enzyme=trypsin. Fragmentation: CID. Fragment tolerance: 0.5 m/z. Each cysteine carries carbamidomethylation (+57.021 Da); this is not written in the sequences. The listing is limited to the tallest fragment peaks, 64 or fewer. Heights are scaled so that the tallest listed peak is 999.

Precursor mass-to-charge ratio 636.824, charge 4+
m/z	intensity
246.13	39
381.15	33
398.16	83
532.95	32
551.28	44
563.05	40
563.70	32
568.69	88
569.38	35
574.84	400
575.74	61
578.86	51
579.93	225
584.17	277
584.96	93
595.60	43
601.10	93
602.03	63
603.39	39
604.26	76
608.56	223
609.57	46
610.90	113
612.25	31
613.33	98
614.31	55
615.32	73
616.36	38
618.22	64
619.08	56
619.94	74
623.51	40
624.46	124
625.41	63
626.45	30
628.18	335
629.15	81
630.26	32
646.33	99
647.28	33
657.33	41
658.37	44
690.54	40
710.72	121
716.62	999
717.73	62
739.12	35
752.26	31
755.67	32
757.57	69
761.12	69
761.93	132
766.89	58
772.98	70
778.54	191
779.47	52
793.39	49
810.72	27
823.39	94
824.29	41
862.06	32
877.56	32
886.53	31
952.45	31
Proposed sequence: NPWPNVDAHSGVLLNHFGLTEAR
Assignment confidence: very high, 99%
Modified residues: none
Elemental formula: C114H170N34O33
Calculated mass: 2543.2670 Da
Matched intensity: 38%
Observed mass: 2543.267 Da
Stretches of unproven order: N1-P2, P4-V6, A8-H9, S10-H16, G18-E21, A22-R23
Assignments: 246.13 -> y2 | 646.33 -> y6 | 793.39 -> y7 | 757.57 -> y14^2+ | 574.84 -> y16^3+ | 613.33 -> y17^3+ | 716.62 -> y20^3+ | 778.54 -> y21^3+ | 398.16 -> b3 | 823.39 -> b7 | 381.15 -> b3-NH3 | 647.28 -> y6 isotope | 824.29 -> b7 isotope